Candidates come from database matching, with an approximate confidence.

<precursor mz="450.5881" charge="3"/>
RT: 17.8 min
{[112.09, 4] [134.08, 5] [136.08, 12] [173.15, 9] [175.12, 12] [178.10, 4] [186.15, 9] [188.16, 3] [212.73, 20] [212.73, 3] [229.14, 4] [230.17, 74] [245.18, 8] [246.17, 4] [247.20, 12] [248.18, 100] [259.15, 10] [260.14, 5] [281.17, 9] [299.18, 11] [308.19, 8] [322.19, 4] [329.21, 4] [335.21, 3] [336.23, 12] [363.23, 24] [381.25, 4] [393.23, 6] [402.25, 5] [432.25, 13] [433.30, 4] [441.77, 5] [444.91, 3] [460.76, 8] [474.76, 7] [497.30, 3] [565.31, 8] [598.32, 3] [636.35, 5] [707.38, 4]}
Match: [TMT6plex]-RQEAAYLNR (confidence 0.99)
Modifications: a TMT 6/10/11-plex tag on the N-terminus
Formula: C55[13C]4H97N18[15N]O17
Theoretical neutral mass: 1348.7414 Da
Mass error: +0.8 ppm
Intensity explained: 32%
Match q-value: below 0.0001
Order not fixed by the main ion series: R1-E3, L7-N8
Ions assigned:
{[112.09, 4] [R-NH3 immonium] [134.08, 5] [unknown] [136.08, 12] [Y immonium] [173.15, 9] [unknown] [175.12, 12] [y1] [178.10, 4] [unknown] [186.15, 9] [unknown] [188.16, 3] [unknown] [212.73, 20] [unknown] [212.73, 3] [unknown] [229.14, 4] [unknown] [230.17, 74] [whole tag] [245.18, 8] [unknown] [246.17, 4] [unknown] [247.20, 12] [unknown] [248.18, 100] [unknown] [259.15, 10] [unknown] [260.14, 5] [unknown] [281.17, 9] [unknown] [299.18, 11] [unknown] [308.19, 8] [unknown] [322.19, 4] [b3^2] [329.21, 4] [unknown] [335.21, 3] [unknown] [336.23, 12] [unknown] [363.23, 24] [unknown] [381.25, 4] [unknown] [393.23, 6] [b5^2] [402.25, 5] [y3] [432.25, 13] [unknown] [433.30, 4] [unknown] [441.77, 5] [unknown] [444.91, 3] [prec-NH3^3] [460.76, 8] [unknown] [474.76, 7] [b6^2] [497.30, 3] [b2-NH3] [565.31, 8] [y4] [598.32, 3] [unknown] [636.35, 5] [y5] [707.38, 4] [y6]}

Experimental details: The sample was prepared from Synechococcus elongatus PCC 7942 = FACHB-805. Sample details: strain: PCC 7942; method: TMT labelling, nanoLC-MS/MS Q Exactive HF-X, HCD DDA; mixed conditions: uninduced, 2 h induced, 4 h induced degron system (3 replicates each). The proteins underwent trypsin digestion.